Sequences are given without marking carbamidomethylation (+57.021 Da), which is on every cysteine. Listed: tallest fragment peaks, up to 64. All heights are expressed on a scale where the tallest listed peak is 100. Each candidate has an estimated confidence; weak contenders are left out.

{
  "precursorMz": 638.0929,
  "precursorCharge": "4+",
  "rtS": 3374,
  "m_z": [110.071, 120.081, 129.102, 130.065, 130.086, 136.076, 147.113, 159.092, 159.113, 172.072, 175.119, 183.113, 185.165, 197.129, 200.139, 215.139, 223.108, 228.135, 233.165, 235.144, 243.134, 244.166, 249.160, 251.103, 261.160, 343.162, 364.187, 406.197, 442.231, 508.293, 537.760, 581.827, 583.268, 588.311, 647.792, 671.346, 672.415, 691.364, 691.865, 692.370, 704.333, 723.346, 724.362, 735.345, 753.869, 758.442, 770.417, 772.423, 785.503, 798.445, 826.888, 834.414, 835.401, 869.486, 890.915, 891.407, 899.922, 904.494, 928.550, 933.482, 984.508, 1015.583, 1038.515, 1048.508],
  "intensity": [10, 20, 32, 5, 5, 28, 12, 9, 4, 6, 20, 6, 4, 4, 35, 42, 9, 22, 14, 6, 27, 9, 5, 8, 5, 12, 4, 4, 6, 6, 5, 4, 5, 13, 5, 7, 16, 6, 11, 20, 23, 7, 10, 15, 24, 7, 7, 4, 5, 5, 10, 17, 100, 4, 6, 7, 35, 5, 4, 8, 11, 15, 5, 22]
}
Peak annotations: y1 +R 175.119 | y6 672.415 | y7 +L 785.503 | b7(2+) 406.197 | b9 +NL 1038.515 | y3-NH3(2+) 200.139 | b13-NH3(2+) 724.362 | W immonium 159.092
Match: GANWREPNLKPSNWNLGAQLKR (prob. 90%)
Modifications: none | Elemental formula: C113H177N37O31 | Error: +0.5 ppm | Explained intensity: 13% | Observed mass: 2548.342 Da | Stretches of unproven order: G1-P7, N8-L9, K10-N15, G17-K21

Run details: The protein sample was treated with trypsin for digestion. Setup: Orbitrap Exploris 480, HCD.